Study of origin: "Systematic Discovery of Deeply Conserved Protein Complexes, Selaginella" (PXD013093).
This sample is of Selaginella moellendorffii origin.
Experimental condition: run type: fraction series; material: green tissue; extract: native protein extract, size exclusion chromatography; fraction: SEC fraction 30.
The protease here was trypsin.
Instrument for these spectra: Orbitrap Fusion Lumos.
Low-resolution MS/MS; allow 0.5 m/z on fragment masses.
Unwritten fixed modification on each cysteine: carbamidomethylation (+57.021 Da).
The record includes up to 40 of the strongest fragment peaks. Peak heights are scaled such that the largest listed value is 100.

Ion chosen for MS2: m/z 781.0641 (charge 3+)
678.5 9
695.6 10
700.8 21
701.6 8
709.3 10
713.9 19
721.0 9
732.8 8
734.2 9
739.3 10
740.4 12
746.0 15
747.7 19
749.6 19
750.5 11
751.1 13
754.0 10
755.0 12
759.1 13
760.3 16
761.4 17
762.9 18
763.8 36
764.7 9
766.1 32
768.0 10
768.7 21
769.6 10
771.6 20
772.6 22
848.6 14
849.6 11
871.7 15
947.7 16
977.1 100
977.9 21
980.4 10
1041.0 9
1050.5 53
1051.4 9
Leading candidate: IEM[Oxidation]PLLALHGTSDVVAETEGSR
Chance of being right: 90%
Calculated monoisotopic mass: 2340.1631 Da | Cleavages seen: 5 of 21 | From protein: Serine aminopeptidase S33 domain-containing protein (SELMODRAFT_155184, D8SGQ4) | Location: 249-270 | Species: Selaginella moellendorffii | Measured neutral mass: 2340.170 Da
Explained peaks: 678.5 y6+, 695.6 b6-H2O+, 747.7 b14++, 749.6 y7+, 750.5 y7+ 13C, 848.6 y8+, 871.7 y17++, 947.7 y9+ or b18++, 1050.5 y20++